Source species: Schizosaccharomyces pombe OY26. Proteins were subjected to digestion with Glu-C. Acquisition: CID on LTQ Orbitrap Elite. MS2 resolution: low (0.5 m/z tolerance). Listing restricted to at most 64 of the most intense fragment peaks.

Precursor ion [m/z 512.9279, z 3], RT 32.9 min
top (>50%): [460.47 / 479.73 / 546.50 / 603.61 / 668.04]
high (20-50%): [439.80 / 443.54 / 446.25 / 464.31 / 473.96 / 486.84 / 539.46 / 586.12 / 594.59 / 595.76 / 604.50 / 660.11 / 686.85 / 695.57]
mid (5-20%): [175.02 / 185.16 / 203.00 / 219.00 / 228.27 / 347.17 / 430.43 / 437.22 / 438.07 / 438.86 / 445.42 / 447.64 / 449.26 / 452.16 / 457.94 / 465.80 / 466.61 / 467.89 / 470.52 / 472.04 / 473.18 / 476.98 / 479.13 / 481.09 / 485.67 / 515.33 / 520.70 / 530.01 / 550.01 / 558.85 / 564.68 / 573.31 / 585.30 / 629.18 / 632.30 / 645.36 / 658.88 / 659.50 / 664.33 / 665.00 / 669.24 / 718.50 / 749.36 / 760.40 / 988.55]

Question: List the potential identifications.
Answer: TTEKMRQTDVKAE (0.99)

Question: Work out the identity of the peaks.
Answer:
175.02	a2
185.16	b2-H2O
203.00	b2
219.00	y2
347.17	y3
445.42	y11 3+
446.25	y4
460.47	b4
473.96	y8 2+
479.73	b8-H2O 2+ or y12 3+
539.46	y9 2+
546.50	b9 2+
573.31	b5-H2O
603.61	y10 2+
660.11	b11 2+
668.04	y11 2+
695.57	b12 2+
718.50	y12 2+

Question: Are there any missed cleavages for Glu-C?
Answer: No cut occurred after E3, so the count is 1.

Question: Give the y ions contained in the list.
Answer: y2, y3, y4, y8, y9, y10, y11 and y12.

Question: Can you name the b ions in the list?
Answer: b2, b4, b9, b11 and b12.